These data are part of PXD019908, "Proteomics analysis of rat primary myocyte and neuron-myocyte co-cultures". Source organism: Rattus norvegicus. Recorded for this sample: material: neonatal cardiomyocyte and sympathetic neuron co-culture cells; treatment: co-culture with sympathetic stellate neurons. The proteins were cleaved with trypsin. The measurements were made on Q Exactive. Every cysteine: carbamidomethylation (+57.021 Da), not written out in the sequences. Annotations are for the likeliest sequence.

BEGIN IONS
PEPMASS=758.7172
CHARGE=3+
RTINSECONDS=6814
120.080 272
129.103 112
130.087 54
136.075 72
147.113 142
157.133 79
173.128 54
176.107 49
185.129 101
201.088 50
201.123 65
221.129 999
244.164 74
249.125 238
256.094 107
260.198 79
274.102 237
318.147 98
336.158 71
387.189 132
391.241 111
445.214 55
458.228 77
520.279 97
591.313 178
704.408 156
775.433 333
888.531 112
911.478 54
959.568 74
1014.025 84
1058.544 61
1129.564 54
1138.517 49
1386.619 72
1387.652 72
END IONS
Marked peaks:
- y1, 147.113
- y2, 260.198
- y3, 391.241
- y5, 591.313
- y6, 704.408
- y7, 775.433
- y8, 888.531
- y9, 959.568
- b2, 249.125
- b3, 336.158
- b5, 520.279
- b14, 1386.619
- y1-18, 129.103
- y1-17, 130.087
- b3-18, 318.147
- a2, 221.129
- int(LA-28), 157.133
- int(SL-28), 173.128
- int(LA), 185.129
- int(AE), 201.088
- int(SL), 201.123
- int(IAEM), 445.214
- imm(F), 120.080
First choice: TFSLANTHADDAAAIAIAEMLK
Estimated probability: 0.99
Could also be: n/a
Molecular formula: C99H160N26O33S; Mass error: -2.8 ppm; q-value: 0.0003; Protein: Leiomodin-2 (Lmod2, A1A5Q0); Location: 250-271; Taxon: Rattus norvegicus; Residues the ladder does not order: T1-F2, L4-A5, N6-A13, A18-E19